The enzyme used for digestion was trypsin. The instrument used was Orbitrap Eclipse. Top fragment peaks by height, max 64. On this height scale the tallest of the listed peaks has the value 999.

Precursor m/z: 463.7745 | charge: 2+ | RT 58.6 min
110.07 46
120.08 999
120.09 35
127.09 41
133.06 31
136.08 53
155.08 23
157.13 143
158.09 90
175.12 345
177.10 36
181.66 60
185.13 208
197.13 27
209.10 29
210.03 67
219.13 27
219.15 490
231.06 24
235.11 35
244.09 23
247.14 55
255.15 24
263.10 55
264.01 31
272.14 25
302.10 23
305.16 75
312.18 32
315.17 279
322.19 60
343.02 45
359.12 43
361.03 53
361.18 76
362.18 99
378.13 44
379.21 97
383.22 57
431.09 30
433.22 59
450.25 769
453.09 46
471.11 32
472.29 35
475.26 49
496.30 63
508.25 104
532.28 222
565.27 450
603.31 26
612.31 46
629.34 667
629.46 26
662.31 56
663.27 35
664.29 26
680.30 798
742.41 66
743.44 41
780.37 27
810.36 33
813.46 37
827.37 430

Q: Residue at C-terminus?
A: Arginine, R.

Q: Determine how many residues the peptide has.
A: 9 residues in total.

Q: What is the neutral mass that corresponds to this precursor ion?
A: Multiplying (m/z − 1.00728) by 2 gives a neutral mass of 925.534 Da.

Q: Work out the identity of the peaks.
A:
* 175.12 = y1
* 475.26 = y4
* 532.28 = y5
* 629.34 = y6
* 315.17 = y6^2
* 813.46 = y8
* 185.13 = b2
* 158.09 = y1-17
* 272.14 = y2-17
* 612.31 = y6-17
* 157.13 = a2

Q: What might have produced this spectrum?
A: LALPGSVNR
ID confidence: very strong
Probably co-isolated: VFDDAGFR, 2+, precursor 463.72. Ions: b2 247.14, y2 322.19, y3 379.21, y4 450.25, y5 565.27, y6 680.30, y7 827.37